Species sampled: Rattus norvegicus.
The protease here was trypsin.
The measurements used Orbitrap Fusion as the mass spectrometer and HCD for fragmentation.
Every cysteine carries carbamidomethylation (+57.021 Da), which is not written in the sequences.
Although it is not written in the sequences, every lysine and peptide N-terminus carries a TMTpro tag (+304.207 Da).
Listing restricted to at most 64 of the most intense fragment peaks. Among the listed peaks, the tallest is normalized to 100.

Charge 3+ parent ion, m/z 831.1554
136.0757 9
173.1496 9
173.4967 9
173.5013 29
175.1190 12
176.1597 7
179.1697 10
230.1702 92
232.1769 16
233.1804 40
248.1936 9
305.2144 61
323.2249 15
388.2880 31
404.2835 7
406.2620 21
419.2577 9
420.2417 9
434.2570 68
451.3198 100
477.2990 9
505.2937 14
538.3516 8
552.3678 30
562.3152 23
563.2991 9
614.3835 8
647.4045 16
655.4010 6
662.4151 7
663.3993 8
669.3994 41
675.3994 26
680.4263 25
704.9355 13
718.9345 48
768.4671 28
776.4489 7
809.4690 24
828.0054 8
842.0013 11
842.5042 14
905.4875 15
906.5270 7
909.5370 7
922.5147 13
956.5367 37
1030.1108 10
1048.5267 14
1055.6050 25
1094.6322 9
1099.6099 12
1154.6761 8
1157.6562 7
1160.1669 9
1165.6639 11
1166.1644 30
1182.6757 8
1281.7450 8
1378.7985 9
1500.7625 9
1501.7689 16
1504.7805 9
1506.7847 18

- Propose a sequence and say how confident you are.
  EAGITEKVVFEQTK
Confidence: near certain

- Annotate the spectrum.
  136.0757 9 none
173.1496 9 none
173.4967 9 none
173.5013 29 none
175.1190 12 none
176.1597 7 none
179.1697 10 none
230.1702 92 none
232.1769 16 none
233.1804 40 none
248.1936 9 none
305.2144 61 whole tag
323.2249 15 none
388.2880 31 none
404.2835 7 none
406.2620 21 a1
419.2577 9 none
420.2417 9 none
434.2570 68 b1
451.3198 100 y1
477.2990 9 a2
505.2937 14 b2
538.3516 8 none
552.3678 30 y2
562.3152 23 b3
563.2991 9 none
614.3835 8 none
647.4045 16 a4
655.4010 6 none
662.4151 7 y3-18
663.3993 8 y3-17
669.3994 41 b7^2
675.3994 26 b4
680.4263 25 y3
704.9355 13 none
718.9345 48 b8^2
768.4671 28 b9^2
776.4489 7 b5
809.4690 24 y4
828.0054 8 none
842.0013 11 b10^2
842.5042 14 b10^2 iso1
905.4875 15 b6
906.5270 7 b11^2
909.5370 7 none
922.5147 13 none
956.5367 37 y5
1030.1108 10 none
1048.5267 14 none
1055.6050 25 y6
1094.6322 9 none
1099.6099 12 none
1154.6761 8 y7
1157.6562 7 none
1160.1669 9 none
1165.6639 11 none
1166.1644 30 none
1182.6757 8 none
1281.7450 8 none
1378.7985 9 none
1500.7625 9 none
1501.7689 16 none
1504.7805 9 none
1506.7847 18 none